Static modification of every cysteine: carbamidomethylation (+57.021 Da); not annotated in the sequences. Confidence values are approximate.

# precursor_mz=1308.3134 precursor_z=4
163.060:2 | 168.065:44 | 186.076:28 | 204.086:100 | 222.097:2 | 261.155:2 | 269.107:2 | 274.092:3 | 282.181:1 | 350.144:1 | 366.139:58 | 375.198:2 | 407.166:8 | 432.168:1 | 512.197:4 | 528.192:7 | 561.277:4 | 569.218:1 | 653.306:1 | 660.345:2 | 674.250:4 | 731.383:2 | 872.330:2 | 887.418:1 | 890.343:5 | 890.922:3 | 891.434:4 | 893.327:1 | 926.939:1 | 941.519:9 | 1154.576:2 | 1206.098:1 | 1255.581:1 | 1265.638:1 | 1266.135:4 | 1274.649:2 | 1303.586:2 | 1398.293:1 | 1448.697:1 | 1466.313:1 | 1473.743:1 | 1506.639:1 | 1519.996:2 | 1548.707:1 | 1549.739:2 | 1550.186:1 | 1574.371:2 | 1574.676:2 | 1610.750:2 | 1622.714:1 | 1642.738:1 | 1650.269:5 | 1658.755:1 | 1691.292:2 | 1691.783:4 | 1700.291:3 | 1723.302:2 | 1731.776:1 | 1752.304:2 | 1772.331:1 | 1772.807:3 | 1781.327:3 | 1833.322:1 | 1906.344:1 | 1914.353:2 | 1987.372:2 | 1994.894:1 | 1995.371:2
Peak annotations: y3 at 261.155 | y4 at 375.198 | y5 at 561.277 | y6 at 660.345 | y7 at 731.383 | y9 at 941.519 | y14 at 1473.743 | b2 at 269.107 | b3 at 432.168 | b7 at 890.343 | b7-H2O at 872.330 | HexNAc-2H2O oxonium at 168.065 | HexNAc-H2O oxonium at 186.076 | HexNAc oxonium at 204.086 | HexHexNAc oxonium at 366.139 | HexHexNAcFuc oxonium at 512.197 | Hex2HexNAc oxonium at 528.192 | Y0++ at 1548.707 | Y1++ at 1650.269 | internal PIA at 282.181
Rank 1: MHYDQSQPPYYN[Glycan:HexNAc5Hex6Fuc1]VTAM[Oxidation]NVPIAVWNGGK (90%)
Molecular formula: C221H337N41O100S2 | Theoretical neutral mass: 5229.1987 Da | Measured neutral mass: 5229.224 Da | Residues whose order the peaks leave open: M1-H2, D4-Q7, P8-V13, T14-V18, P19-I20, G25-K27

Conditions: Digestion: trypsin. The experiment used HCD for fragmentation.